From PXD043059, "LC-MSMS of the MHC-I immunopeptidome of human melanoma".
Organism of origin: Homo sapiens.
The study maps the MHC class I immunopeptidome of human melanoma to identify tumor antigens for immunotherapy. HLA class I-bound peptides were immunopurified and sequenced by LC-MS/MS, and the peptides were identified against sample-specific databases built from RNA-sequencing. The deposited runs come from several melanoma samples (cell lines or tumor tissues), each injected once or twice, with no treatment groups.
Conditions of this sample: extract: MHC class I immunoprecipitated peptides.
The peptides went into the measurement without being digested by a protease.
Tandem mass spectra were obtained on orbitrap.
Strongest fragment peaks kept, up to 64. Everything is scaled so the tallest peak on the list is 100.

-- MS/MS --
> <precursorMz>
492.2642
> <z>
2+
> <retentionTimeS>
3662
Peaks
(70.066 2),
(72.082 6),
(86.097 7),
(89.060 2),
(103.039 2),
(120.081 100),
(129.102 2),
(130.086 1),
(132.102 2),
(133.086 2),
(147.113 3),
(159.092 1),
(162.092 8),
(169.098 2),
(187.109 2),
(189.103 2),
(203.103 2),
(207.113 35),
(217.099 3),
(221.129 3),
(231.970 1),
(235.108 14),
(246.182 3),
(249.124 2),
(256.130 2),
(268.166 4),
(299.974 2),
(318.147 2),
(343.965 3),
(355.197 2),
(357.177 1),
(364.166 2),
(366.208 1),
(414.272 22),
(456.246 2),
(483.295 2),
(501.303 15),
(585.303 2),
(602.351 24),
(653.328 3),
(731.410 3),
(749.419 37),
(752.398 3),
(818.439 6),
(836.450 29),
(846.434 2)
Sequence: FSFTSPAVK
Certainty: firm
Modifications: none; Theoretical neutral mass: 982.5124 Da; Precursor error: +1.5 ppm; Bond coverage: 7 of 8
Assignments:
  120.08 imm(F)
  749.42 y(7)
  207.11 a(2)
  836.45 y(8)
  602.35 y(6)
  414.27 y(4)
  501.30 y(5)
  235.11 b(2)
  72.08 imm(V)
  818.44 y(8)-H2O
  268.17 internal PAV
  246.18 y(2)
  217.10 b(2)-H2O
  147.11 y(1)
  731.41 y(7)-H2O
  221.13 internal FT-CO
  169.10 internal PA
  70.07 imm(P)
  129.10 y(1)-H2O
  256.13 internal SPA
  364.17 b(3)-H2O
  249.12 internal FT
  483.30 y(5)-H2O
  355.20 internal SPAV
  357.18 internal TSPA
  130.09 y(1)-NH3
  366.21 y(7)-H2O++